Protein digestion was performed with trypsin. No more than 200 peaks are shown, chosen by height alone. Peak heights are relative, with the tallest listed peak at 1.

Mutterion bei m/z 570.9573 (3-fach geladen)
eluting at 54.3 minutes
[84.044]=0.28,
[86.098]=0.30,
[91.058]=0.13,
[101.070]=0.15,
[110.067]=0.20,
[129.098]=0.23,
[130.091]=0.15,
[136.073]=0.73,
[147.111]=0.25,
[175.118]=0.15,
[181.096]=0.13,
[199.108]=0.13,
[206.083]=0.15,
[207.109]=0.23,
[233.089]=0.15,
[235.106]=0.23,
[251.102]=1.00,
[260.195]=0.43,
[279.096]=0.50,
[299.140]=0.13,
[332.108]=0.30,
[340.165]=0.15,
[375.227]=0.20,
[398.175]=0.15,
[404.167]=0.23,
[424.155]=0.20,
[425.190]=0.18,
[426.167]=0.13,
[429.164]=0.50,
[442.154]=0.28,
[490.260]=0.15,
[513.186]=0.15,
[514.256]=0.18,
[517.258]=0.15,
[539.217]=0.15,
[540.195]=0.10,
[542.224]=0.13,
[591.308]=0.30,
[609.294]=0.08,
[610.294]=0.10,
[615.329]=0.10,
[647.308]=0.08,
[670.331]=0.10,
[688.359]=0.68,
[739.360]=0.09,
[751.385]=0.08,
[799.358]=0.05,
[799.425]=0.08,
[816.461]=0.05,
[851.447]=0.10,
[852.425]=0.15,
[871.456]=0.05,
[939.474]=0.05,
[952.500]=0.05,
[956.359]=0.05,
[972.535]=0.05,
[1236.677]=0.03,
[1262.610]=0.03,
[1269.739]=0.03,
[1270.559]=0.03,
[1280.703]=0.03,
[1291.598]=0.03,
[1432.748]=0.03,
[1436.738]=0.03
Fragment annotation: 251.102 a2, 136.073 imm(Y), 688.359 y6, 279.096 b2, 429.164 internal-PTDD, 260.195 y2, 86.098 imm(L/I), 332.108 internal-TDD, 591.308 y5, 442.154 b3, 84.044 imm(Q-NH3), 147.111 y1, 235.106 internal-YA, 207.109 internal-YA-CO, 424.155 b3-H2O, 375.227 y3, 513.186 b4, 490.260 y4, 101.070 imm(Q), 130.091 y1-NH3, 398.175 internal-YYA, 181.096 internal-PT-H2O, 199.108 internal-PT, 670.331 y6-H2O, 739.360 b6, 799.358 y7-NH3, 972.535 y9, 1269.739 y12, 1432.748 y13
Peptide matches: {"DYYAILGVQPTDDLK": "99%"}
PTMs: none; Formula: C78H119N17O26; Calculated monoisotopic mass: 1709.8512 Da; Intensity explained: 68%; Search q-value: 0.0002; Precursor neutral mass: 1709.850 Da; Order taken from the database: D1-Y2, G7-Q9